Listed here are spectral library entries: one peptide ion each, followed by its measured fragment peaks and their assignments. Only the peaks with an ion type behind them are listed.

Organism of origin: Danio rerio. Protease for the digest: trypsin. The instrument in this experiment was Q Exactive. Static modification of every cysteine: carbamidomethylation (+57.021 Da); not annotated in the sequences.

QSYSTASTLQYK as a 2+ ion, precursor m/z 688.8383
BEGIN PEAKS
	101.071, 18 "a1"
	129.102, 100 "y1-18"
	130.086, 12 "y1-17"
	136.075, 67 "imm Y"
	147.112, 24 "y1"
	188.103, 11 "a2"
	198.087, 16 "b2-18"
	216.097, 14 "b2"
	310.175, 20 "y2"
	420.225, 10 "y3-18"
	421.211, 9 "y3-17"
	438.233, 11 "y3"
	679.830, 18 "prec-18^2"
	739.396, 21 "y6"
	810.432, 21 "y7"
	911.480, 14 "y8"
	998.512, 17 "y9"
	1161.574, 9 "y10"
END PEAKS
Confidence: secure, 99%

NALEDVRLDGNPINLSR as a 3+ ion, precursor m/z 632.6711
BEGIN PEAKS
	158.092, 53 "a2"
	175.119, 17 "y1"
	186.087, 30 "b2"
	299.171, 19 "b3"
	489.280, 33 "y4"
	677.384, 100 "y12^2"
	699.418, 28 "y6"
	734.895, 23 "y13^2"
	735.401, 24 "y13^2 iso1"
	799.418, 54 "y14^2"
	855.960, 85 "y15^2"
	870.479, 27 "y8"
	891.476, 16 "y16^2"
END PEAKS
Confidence: secure, 99%